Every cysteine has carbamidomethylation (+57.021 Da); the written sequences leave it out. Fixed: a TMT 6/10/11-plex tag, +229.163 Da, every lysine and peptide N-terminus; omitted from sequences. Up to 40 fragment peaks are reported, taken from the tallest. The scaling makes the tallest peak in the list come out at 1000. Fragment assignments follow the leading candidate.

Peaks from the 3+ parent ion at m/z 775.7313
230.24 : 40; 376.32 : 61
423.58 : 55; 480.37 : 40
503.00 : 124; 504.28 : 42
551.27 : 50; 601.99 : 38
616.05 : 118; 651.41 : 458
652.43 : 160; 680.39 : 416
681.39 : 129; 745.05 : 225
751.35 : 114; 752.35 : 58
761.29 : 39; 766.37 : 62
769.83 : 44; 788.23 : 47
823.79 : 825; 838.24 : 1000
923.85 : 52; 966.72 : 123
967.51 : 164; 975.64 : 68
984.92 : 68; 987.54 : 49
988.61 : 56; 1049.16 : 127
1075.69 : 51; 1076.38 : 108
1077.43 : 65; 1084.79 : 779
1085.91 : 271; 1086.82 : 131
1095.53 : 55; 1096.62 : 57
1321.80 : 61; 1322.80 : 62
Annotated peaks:
838.24 b13^2
823.79 y12^2
651.41 y3
680.39 b4 or b10^2
745.05 b11^2
652.43 y3+i
503.00 b7^2
966.72 y6 or b15-H2O^2
616.05 b9^2
751.35 b5
975.64 b15^2
766.37 y4
1322.80 y9+i
1321.80 y9
376.32 y1
752.35 b5+i
1095.53 y7
923.85 y14^2
987.54 b7-NH3
788.23 y11^2
769.83 prec-H2O^3
504.28 y2
480.37 b2
Peptide: YSAEAPRPEEEADFQK [99%]
PTMs: only the fixed ones | Molecular formula: C97[13C]8H159N23[15N]2O34 | Theoretical neutral mass: 2324.1690 Da | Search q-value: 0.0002 | Protein: Palmitoyltransferase (PAPYR_4221, A0ABQ8UKT7) | Protein positions: 115-130 | Neutral mass: 2324.172 Da | Order taken from the database: Y1-S2, A3-E4, P6-R7, P8-E9

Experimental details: Organism(s): Paratrimastix pyriformis. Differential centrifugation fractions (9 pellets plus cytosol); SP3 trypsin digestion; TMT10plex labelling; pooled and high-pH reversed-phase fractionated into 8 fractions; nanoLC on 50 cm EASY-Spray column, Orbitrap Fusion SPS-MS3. Recorded for this sample: material: cells; tmt channels: differential centrifugation subcellular fractions (LOPIT). Proteins were subjected to digestion with trypsin. The spectra come from Orbitrap Fusion, and fragmentation was by CID. Expect fragment mass errors of up to 0.5 m/z.